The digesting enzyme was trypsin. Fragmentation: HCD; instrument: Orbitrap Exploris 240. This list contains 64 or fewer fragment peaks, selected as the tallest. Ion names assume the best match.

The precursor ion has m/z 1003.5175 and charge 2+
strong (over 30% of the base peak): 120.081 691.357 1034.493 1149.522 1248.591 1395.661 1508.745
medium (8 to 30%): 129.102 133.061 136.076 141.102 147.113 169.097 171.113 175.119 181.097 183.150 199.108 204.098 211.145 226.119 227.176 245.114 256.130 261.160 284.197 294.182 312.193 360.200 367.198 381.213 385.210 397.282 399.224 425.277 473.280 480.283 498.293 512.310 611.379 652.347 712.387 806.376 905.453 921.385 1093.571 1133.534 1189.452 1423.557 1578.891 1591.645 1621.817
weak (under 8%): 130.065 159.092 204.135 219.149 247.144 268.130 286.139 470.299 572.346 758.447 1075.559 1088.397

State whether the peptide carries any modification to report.
No.

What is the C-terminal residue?
Arginine (R).

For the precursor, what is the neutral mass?
With 1.00728 as the proton mass, (m/z − 1.00728) × 2 = 2005.020 Da.

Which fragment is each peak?
175.119 y1, 360.200 y3, 473.280 y4, 691.357 y6, 905.453 y8, 1034.493 y9, 1149.522 y10, 1248.591 y11, 1395.661 y12, 1508.745 y13, 1621.817 y14, 385.210 b4, 498.293 b5, 611.379 b6, 758.447 b7, 169.097 b2-H2O, 367.198 b4-H2O, 480.283 b5-H2O, 470.299 a5, 171.113 int LG, 181.097 int PT-H2O, 199.108 int PT, 219.149 int FV-CO, 227.176 int II, 247.144 int FV, 261.160 int IF, 268.130 int SPT-H2O, 286.139 int SPT, 294.182 int PTI-H2O, 312.193 int PTI, 399.224 int SPTI, 425.277 int PTII, 572.346 int PTIIF, 120.081 imm(F)

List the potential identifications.
VSPTIIFVDEVDSMLGQR (secure)